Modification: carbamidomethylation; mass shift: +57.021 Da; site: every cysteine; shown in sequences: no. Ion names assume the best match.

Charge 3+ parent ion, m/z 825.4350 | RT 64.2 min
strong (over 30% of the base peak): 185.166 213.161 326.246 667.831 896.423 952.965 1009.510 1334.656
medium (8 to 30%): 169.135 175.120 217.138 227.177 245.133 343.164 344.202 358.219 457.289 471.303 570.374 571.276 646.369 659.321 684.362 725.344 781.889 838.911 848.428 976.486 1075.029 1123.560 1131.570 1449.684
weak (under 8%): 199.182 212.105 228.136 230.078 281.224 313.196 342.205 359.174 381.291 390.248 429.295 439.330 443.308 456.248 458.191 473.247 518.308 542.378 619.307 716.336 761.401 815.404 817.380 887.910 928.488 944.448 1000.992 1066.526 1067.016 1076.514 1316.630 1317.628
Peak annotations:
175.120 → y1 +R
390.248 → y3 +SK
518.308 → y4 +Q
646.369 → y5 +Q
761.401 → y6 +D
848.428 → y7 +S
976.486 → y8 +Q
1123.560 → y9 +F
619.307 → y10^2 +N
1334.656 → y11 +P
667.831 → y11^2
1449.684 → y12 +D
725.344 → y12^2
781.889 → y13^2 +L
838.911 → y14^2 +N
896.423 → y15^2 +D
952.965 → y16^2 +L
1009.510 → y17^2 +L
1075.029 → y18^2 +M
1131.570 → y19^2 +L
213.161 → b2 +VI
326.246 → b3 +L
457.289 → b4 +M
570.374 → b5 +L
1317.628 → y11-NH3
659.321 → y11-NH3^2
716.336 → y12-H2O^2
887.910 → y15-NH3^2
944.448 → y16-NH3^2
1000.992 → y17-NH3^2
1066.526 → y18-NH3^2
185.166 → a2
429.295 → a4
542.378 → a5
199.182 → internal-IL-CO
212.105 → internal-PN
217.138 → internal-LM-CO
227.177 → internal-IL
228.136 → internal-NL
230.078 → internal-DN
245.133 → internal-LM
342.205 → internal-LLD
343.164 → internal-LDN
358.219 → internal-ILM
359.174 → internal-PNF
456.248 → internal-LLDN
458.191 → internal-DNLD
471.303 → internal-ILML
473.247 → internal-MLLD
Peptide call: VILMLLDNLDPNFQSDQQSKR
How sure: near certain
Theoretical neutral mass: 2473.2635 Da; Share of listed intensity explained: 91%; Bonds covered: 18 of 20; Protein's organism: Homo sapiens; Neutral mass: 2473.283 Da

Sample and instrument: The sample was obtained from Homo sapiens. The peptides come from proteins digested with trypsin. The peptide ions were fragmented by HCD.